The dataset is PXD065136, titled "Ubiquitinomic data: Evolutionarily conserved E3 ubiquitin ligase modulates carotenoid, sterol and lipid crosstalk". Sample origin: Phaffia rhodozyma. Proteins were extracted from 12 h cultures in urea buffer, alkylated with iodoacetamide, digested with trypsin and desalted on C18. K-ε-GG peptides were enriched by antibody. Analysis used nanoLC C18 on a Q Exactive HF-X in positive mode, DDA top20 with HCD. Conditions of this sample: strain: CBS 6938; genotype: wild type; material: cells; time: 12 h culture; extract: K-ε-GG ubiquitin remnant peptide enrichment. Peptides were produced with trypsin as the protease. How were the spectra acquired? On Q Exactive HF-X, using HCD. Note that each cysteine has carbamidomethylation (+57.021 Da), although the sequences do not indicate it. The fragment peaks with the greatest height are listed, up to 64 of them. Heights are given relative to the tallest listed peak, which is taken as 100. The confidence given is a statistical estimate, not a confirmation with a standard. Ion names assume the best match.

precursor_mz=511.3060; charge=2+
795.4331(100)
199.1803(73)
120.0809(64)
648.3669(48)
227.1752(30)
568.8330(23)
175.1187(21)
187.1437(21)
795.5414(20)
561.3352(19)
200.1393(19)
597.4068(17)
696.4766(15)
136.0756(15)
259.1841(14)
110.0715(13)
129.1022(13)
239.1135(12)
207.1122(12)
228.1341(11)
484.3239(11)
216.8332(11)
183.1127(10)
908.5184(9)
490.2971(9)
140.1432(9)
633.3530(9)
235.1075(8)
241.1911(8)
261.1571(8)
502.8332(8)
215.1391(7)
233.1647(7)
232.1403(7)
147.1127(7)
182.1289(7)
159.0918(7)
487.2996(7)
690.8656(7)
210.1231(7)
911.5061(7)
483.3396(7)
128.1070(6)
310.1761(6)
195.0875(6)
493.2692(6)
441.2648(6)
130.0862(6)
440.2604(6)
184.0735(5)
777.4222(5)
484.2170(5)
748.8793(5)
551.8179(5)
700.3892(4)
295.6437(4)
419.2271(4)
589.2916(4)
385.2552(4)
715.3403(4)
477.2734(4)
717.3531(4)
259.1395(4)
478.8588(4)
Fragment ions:
ion	m/z
y1 +R	175.1187
y4 +TLT	490.2971
y5 +A	561.3352
y6 +S	648.3669
y7 +F	795.4331
y8 +L	908.5184
b2 +LL	227.1752
b6	633.3530
y2-NH3	259.1395
y7-H2O	777.4222
a2	199.1803
int TL-CO	187.1437
int FS-CO	207.1122
int TL	215.1391
int LF-CO	233.1647
int FS	235.1075
int LF	261.1571
int LFSA	419.2271
F immonium	120.0809
Proposed sequence: LLFSATLTR (99%)
PTMs: none | Formula: C47H80N12O13 | Error: +0.7 ppm | Explained intensity: 54% | Cleavages seen: 7 of 8 | Protein match: ATP-dependent RNA helicase (A0A0F7STX5) | Protein positions: 560-568 | Species: Phaffia rhodozyma | Neutral mass: 1020.597 Da | Stretches of unproven order: L7-T8